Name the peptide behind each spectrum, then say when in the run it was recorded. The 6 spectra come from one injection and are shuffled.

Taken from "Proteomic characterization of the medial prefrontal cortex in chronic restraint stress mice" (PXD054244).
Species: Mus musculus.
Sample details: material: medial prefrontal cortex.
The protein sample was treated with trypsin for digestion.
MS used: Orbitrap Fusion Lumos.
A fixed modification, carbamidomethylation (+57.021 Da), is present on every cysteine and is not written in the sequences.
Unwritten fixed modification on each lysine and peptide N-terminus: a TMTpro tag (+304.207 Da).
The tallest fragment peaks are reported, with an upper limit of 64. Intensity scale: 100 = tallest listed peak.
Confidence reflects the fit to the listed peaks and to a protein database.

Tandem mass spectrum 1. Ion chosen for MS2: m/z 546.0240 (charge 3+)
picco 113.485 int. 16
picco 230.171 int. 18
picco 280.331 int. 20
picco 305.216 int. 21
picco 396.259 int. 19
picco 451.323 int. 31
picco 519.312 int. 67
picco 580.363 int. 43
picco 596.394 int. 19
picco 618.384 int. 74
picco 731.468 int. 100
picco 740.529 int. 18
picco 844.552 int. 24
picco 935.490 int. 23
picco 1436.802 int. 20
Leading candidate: VDVLLLVEK, 99%
Annotated peaks: tag ion (305.22), y1 (451.32), b2 (519.31), y2 (580.36), b3 (618.38), b4 (731.47), b5 (844.55)
RT (min): 56.5

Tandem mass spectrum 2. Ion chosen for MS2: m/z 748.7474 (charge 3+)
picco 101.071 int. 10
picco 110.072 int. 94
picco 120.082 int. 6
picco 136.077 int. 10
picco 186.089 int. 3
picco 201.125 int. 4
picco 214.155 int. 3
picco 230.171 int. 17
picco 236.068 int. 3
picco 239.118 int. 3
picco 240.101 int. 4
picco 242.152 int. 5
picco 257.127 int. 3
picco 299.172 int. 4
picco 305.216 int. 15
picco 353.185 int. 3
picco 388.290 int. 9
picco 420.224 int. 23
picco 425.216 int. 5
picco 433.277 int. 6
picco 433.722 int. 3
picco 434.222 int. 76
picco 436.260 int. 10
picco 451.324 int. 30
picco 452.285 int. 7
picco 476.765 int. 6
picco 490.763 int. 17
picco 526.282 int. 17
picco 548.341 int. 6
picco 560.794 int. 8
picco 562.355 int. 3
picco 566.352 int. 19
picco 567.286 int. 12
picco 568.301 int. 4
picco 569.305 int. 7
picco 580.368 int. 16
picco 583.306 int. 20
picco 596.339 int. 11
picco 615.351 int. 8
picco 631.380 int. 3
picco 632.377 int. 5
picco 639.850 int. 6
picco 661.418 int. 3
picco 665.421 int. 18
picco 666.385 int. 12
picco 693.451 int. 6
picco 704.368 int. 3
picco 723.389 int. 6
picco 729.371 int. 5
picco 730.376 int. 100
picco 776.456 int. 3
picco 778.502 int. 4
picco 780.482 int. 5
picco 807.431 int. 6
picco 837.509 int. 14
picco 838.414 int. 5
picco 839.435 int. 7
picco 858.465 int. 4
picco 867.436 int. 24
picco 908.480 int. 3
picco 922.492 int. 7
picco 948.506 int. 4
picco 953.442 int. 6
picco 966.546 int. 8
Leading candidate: FYDHLANLEGSLEK, 99%
Annotated peaks: imm. H (110.07), imm. F (120.08), imm. Y (136.08), int AN (186.09), int SL (201.13), int LAN (299.17), tag ion (305.22), b4-18^2+ (425.22), b4^2+ (434.22), y1 (451.32), b1 (452.29), b5^2+ (490.76), b6^2+ (526.28), y2-18 (562.36), y2 (580.37), b7^2+ (583.31), b2 (615.35), b8^2+ (639.85), y3 (693.45), b9^2+ (704.37), b3 (730.38), y4 (780.48), y5 (837.51), b4 (867.44), y6 (966.55)
RT (min): 47.5

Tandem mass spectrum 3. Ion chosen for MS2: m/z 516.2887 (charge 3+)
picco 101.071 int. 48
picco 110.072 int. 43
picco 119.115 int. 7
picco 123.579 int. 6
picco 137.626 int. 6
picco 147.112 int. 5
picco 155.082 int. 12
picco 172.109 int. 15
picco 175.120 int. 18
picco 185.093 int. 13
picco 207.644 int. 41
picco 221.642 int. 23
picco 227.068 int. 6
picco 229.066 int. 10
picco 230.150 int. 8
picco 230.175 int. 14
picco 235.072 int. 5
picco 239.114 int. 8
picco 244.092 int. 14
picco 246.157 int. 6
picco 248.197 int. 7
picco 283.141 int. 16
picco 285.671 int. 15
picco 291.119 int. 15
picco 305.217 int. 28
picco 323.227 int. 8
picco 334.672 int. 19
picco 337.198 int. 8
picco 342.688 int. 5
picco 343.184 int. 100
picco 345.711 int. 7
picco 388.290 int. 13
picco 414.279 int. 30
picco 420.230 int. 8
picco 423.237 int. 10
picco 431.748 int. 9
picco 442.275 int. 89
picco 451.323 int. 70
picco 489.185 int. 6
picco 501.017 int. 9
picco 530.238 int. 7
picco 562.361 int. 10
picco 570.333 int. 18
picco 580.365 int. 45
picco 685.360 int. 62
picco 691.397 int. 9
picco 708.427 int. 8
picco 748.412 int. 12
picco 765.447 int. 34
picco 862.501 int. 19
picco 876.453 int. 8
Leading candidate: HQDPGQEK, 99%
Annotated peaks: imm. Q (101.07), imm. H (110.07), int PG (155.08), b1^2+ (221.64), int QD (244.09), int PGQ (283.14), b2^2+ (285.67), tag ion (305.22), b3-17^2+ (334.67), b3^2+ (343.18), y3-18^2+ (345.71), a1 (414.28), y5-17^2+ (423.24), b1 (442.28), y1 (451.32), y2-18 (562.36), b2 (570.33), y2 (580.37), b3 (685.36), y3-17 (691.40), y3 (708.43), y4-17 (748.41), y4 (765.45), y5 (862.50)
RT (min): 18.7

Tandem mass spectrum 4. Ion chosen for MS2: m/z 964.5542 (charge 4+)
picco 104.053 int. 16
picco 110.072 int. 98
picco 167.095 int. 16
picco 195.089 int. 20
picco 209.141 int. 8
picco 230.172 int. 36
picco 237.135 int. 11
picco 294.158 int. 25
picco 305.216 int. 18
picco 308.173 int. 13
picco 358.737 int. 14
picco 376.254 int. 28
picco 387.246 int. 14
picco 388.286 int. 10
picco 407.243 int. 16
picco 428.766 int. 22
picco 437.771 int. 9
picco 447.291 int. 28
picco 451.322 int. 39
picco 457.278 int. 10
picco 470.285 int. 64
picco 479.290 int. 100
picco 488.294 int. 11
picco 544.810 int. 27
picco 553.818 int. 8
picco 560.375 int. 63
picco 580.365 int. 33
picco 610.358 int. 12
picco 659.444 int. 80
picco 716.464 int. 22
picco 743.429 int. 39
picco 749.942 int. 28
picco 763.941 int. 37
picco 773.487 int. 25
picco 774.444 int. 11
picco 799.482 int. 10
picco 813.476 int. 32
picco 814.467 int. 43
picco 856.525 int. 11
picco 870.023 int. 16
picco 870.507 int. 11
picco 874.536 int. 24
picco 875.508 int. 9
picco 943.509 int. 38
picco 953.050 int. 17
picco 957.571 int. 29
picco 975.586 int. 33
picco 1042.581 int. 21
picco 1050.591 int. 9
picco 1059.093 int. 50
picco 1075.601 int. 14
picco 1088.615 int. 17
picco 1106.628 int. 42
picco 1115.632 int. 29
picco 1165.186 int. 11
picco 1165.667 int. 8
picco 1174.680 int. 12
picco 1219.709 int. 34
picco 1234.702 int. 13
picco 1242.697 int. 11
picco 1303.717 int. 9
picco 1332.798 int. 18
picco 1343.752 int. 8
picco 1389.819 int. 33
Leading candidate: AALVGGTTMIIGHVLPDKETSLVEAYEK, 99%
Annotated peaks: imm. M (104.05), imm. H (110.07), int GH-28 (167.10), int GH (195.09), int HV-28 (209.14), int HV (237.14), int GHV (294.16), tag ion (305.22), int IGH (308.17), b1 (376.25), int IGHV (407.24), b2 (447.29), y1 (451.32), b3 (560.38), y2 (580.37), b4 (659.44), b5 (716.46), y3 (743.43), b13^2+ (763.94), b6 (773.49), b14^2+ (813.48), y4 (814.47), b7-18 (856.53), b15^2+ (870.02), b7 (874.54), y5 (943.51), y11^2+ (953.05), b8-18 (957.57), b8 (975.59), y6 (1042.58), y13^2+ (1059.09), b9-18 (1088.62), b9 (1106.63), y14^2+ (1115.63), b10 (1219.71), y8 (1242.70), b11 (1332.80), y9 (1343.75), b12 (1389.82)
RT (min): 54.3

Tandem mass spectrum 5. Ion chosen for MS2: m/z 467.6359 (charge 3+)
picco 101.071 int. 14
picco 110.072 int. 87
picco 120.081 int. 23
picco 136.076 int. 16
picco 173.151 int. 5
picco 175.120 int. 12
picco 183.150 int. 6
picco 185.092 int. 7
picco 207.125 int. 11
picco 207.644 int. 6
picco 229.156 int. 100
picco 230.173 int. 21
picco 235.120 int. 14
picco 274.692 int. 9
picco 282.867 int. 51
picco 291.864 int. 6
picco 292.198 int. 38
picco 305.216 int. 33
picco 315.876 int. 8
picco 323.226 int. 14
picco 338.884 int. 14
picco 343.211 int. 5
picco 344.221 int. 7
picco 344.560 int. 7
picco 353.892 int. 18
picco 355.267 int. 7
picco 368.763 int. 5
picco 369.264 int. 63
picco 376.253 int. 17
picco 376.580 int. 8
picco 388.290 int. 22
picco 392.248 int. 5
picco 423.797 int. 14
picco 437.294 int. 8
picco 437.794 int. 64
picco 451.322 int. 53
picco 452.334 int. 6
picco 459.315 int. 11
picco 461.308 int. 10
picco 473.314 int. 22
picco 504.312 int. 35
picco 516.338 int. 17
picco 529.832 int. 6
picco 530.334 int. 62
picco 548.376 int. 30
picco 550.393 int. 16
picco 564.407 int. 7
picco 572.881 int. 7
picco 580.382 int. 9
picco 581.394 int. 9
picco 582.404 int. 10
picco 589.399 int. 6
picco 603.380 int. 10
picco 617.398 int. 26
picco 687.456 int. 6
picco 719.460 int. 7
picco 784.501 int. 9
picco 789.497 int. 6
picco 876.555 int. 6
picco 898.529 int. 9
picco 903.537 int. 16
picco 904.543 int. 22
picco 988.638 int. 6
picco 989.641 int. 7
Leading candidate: AQLPHVK, 98%
Annotated peaks: imm. Q (101.07), imm. H (110.07), tag ion (305.22), b1 (376.25), y1 (451.32), b2 (504.31), y2 (550.39), a3 (589.40), b3 (617.40), y3 (687.46), y4 (784.50)
RT (min): 26.9

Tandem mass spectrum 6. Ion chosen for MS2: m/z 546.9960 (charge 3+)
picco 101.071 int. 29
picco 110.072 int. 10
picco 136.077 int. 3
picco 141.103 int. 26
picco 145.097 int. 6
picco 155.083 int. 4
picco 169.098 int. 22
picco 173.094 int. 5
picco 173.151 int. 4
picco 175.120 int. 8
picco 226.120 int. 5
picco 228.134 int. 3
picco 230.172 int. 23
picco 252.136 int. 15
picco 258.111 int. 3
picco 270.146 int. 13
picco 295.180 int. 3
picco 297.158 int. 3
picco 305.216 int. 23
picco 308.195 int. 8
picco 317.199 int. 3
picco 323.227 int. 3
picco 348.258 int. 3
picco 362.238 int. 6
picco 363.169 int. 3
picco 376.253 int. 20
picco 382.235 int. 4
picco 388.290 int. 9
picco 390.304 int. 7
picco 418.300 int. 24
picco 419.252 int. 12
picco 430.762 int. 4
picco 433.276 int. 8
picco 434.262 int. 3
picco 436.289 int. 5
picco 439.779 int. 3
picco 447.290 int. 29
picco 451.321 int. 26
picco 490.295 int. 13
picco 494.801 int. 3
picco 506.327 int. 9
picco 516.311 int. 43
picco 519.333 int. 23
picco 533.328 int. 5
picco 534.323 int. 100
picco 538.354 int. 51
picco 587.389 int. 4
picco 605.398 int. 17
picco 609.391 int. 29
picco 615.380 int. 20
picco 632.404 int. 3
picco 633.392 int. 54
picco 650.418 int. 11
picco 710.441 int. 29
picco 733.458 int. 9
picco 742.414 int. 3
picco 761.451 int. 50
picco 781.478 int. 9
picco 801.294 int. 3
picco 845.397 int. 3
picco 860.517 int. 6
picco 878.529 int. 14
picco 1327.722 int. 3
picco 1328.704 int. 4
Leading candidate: AASVQPATASK, 99%
Annotated peaks: imm. Q (101.07), int PA-28 (141.10), int AT-28 (145.10), int AT-18 (155.08), int PA (169.10), int AT (173.09), int QP (226.12), int VQ (228.13), int PAT-18 (252.14), int PAT (270.15), int QPA (297.16), tag ion (305.22), a1 (348.26), b1 (376.25), y5-18^2+ (382.24), y6-18^2+ (430.76), b2 (447.29), y1 (451.32), a3 (506.33), b3-18 (516.31), b3 (534.32), y2 (538.35), a4 (605.40), y3 (609.39), b4-18 (615.38), b4 (633.39), y4 (710.44), a5 (733.46), b5 (761.45), y5 (781.48), y6-18 (860.52), y6 (878.53)
RT (min): 23.9